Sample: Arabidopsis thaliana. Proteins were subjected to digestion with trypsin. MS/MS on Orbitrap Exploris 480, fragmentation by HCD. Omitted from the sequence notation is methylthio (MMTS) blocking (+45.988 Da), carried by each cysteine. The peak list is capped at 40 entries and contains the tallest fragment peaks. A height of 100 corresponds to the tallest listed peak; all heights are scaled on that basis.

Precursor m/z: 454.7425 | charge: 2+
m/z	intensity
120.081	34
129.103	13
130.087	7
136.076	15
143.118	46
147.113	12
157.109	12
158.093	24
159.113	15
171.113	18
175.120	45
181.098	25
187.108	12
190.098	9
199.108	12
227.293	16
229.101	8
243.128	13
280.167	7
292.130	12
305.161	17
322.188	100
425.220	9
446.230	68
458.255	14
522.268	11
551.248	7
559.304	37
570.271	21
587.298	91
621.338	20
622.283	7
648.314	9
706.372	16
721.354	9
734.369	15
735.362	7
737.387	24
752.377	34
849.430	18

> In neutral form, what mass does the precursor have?
The calculation (m/z − 1.00728) × 2 returns 907.470 Da.

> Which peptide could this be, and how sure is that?
- RMVAEFR (confidence 99%)

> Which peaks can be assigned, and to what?
ion	m/z
y1+	175.120
y2+	322.188
y4+	522.268
y5+	621.338
y6+	752.377
b4+	458.255
b5+	587.298
b6+	734.369
y1-H2O+	157.109
y1-NH3+	158.093
y2-NH3+	305.161
b5-NH3+	570.271
a5+	559.304
a6+	706.372
prec-NH3++	446.230
internal VA-CO	143.118
internal VA	171.113
Imm-F	120.081